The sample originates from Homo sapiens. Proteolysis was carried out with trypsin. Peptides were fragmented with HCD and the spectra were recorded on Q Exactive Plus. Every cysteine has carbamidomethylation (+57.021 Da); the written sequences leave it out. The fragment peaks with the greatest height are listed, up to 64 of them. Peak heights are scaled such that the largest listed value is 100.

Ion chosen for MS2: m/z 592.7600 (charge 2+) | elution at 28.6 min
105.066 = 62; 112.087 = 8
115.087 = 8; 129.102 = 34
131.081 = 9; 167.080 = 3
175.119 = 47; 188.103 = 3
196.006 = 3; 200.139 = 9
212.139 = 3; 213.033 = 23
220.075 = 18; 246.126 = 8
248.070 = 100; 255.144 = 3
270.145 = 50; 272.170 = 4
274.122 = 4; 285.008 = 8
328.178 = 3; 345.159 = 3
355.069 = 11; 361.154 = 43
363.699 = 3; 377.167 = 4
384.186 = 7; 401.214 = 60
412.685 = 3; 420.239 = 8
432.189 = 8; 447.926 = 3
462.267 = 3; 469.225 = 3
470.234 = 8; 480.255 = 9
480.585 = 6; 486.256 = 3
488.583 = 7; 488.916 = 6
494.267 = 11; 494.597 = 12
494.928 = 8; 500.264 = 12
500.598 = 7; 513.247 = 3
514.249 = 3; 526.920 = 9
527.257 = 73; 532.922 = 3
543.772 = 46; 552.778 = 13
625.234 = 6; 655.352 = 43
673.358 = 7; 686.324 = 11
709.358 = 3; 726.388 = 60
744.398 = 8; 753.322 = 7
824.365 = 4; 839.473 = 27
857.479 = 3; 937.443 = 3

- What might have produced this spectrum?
  SCLAKGS(ph)PER (almost certain, 99%)

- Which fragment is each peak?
  immonium R-NH3 112.087 | y(1) 175.119 | int AK 200.139 | a(2) 220.075 | int CL-CO 246.126 | b(2) 248.070 | int CL 274.122 | y(6)-H3PO4 2+ 328.178 | int CLA 345.159 | b(3) 361.154 | y(7)-H3PO4 2+ 363.699 | y(6) 2+ 377.167 | y(3)-NH3 384.186 | y(3) 401.214 | y(7) 2+ 412.685 | y(8)-H3PO4 2+ 420.239 | b(4) 432.189 | y(8) 2+ 469.225 | y(4)-H3PO4 470.234 | y(5)-H3PO4 527.257 | prec-H3PO4 2+ 543.772 | y(5) 625.234 | y(6)-H3PO4 655.352 | b(7)-H3PO4 686.324 | y(7)-H3PO4 726.388 | y(6) 753.322 | y(7) 824.365 | y(8)-H3PO4 839.473 | y(8) 937.443

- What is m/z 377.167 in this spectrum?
  m/z 377.167 is assigned as y(6) 2+, that is, the last 6 residues (KGSPER), charge 2+.

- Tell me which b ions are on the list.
  b2, b3 and b4.

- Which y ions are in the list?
  y1, y3, y5, y6, y7 and y8.